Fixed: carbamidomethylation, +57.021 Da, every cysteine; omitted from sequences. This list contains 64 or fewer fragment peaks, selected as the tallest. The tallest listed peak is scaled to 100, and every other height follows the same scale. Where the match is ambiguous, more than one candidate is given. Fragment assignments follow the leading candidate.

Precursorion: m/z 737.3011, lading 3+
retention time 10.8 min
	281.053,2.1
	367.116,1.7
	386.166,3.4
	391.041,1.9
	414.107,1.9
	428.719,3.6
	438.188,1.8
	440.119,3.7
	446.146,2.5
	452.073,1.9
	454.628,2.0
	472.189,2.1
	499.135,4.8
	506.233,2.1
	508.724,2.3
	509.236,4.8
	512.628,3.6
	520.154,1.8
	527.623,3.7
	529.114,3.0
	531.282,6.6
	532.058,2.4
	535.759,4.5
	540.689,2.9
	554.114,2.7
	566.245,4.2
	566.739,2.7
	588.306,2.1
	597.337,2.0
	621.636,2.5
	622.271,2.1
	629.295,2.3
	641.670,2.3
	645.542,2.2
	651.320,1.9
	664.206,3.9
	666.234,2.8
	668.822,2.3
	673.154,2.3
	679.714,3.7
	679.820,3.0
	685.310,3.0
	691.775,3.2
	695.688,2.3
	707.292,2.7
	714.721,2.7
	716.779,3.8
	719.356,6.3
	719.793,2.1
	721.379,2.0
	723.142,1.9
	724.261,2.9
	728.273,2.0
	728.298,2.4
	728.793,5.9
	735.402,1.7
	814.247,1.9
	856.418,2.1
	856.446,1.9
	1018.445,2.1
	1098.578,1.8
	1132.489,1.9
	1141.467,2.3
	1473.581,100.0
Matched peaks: y5 (531.282); y7 (719.356); y8 (856.418); y8(2+) (428.719); y9(2+) (508.724); y10(2+) (566.245); y13-NH3 (1473.581)
Peptide candidates: {"CSEQSKCAQDCHSTPTGTR": "90%"}
Formula: C83H136N30O35S3 | Calculated monoisotopic mass: 2208.8947 Da | Backbone bonds with an ion: 5 of 18 | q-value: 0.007 | Measured neutral mass: 2208.881 Da | Residues the ladder does not order: C1-Q9, S13-T14, P15-R19

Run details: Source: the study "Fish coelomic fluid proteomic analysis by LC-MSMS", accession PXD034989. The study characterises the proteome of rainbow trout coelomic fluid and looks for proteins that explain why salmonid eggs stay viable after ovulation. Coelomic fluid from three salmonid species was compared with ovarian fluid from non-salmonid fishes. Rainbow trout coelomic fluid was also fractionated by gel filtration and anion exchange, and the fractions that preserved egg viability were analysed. Digestion of the proteins employed trypsin. Data acquired on timsTOF Pro.